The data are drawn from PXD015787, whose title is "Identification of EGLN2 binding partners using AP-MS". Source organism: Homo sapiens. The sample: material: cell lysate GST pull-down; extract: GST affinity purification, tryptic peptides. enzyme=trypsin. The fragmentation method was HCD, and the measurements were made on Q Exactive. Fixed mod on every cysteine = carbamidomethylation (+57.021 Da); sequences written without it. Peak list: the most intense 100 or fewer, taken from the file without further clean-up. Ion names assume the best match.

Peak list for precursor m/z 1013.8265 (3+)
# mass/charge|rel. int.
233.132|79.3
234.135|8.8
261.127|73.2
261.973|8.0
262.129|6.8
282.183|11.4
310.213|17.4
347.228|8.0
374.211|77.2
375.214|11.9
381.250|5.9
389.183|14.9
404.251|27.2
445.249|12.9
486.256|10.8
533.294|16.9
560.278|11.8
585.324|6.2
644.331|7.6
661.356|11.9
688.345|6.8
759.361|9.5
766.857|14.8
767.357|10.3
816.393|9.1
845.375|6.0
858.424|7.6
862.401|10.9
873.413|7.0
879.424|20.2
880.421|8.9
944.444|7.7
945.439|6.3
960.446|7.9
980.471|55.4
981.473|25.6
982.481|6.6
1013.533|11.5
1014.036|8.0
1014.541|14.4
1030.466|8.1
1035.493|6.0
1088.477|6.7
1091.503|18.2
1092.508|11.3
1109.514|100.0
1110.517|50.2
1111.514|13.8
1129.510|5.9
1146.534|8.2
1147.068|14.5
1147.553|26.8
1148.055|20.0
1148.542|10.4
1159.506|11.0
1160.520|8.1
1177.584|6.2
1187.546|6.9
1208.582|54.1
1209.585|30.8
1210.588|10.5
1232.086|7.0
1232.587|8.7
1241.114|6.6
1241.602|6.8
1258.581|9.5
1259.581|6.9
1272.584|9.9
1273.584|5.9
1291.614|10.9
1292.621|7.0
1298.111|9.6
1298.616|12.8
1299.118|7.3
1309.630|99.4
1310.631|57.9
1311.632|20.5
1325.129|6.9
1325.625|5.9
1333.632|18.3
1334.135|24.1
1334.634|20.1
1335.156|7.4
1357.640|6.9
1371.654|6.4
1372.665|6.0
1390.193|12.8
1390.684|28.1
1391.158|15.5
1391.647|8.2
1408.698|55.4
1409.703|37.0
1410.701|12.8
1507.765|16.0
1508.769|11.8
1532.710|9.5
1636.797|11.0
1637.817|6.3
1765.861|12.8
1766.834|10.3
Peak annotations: 1109.514 [y9]; 1309.630 [y11]; 233.132 [a2]; 374.211 [b3]; 261.127 [b2]; 1310.631 [y11 isotope]; 980.471 [y8]; 1408.698 [y12]; 1208.582 [y10]; 1110.517 [y9 isotope]; 1409.703 [y12 isotope]; 1209.585 [y10 isotope]; 1390.684 [y12-H2O]; 404.251 [y4]; 981.473 [y8 isotope]; 1334.135 [y23^2+ isotope]; 1311.632 [y11 2nd isotope]; 879.424 [y7]; 1334.634 [y23^2+ 2nd isotope]; 1333.632 [y23^2+]; 1091.503 [y9-H2O]; 310.213 [b3-CH4SO]; 533.294 [y5]; 1507.765 [y13]; 766.857 [b13^2+]; 1111.514 [y9 2nd isotope]; 445.249 [b4]; 1410.701 [y12 2nd isotope]; 1765.861 [y15]; 1298.616 [y22^2+ isotope]; 1390.193 [y24^2+]; 661.356 [y6]; 375.214 [b3 isotope]; 560.278 [b5]; 1508.769 [y13 isotope]; 1092.508 [y9-H2O isotope]; 1636.797 [y14]; 862.401 [y7-NH3]; 1291.614 [y11-H2O]; 486.256 [internal-KEEV]; 1210.588 [y10 2nd isotope]; 767.357 [b13^2+ isotope]; 1298.111 [y22^2+]; 1532.710 [b13]; 816.393 [b14^2+]; 880.421 [y7 isotope]; 234.135 [a2 isotope]; 1146.534 [b10]; 347.228 [y3]; 960.446 [b9]; 644.331 [y6-NH3]; 1299.118 [y22^2+ 2nd isotope]; 873.413 [b8]; 1292.621 [y11-H2O isotope]; 1325.129 [y23-NH3^2+]; 262.129 [b2 isotope]; 982.481 [y8 2nd isotope]; 1129.510 [b10-NH3]; 1325.625 [y23-NH3^2+ isotope]; 381.250 [b4-CH4SO]
Best candidate: M(+15.99)LLADQGQSWKEEVVTVETW(+31.99)QEGSLK [0.90]
Mods: oxidation on M1 and dioxidation on W20
Elemental formula: C132H207N33O47S
Monoisotopic mass: 3038.4543 Da
Mass error: +1.1 ppm
Share of listed intensity explained: 79%
Protein match: Glutathione S-transferase P (GSTP1, P09211)
Protein positions: 20-45
Observed mass: 3038.458 Da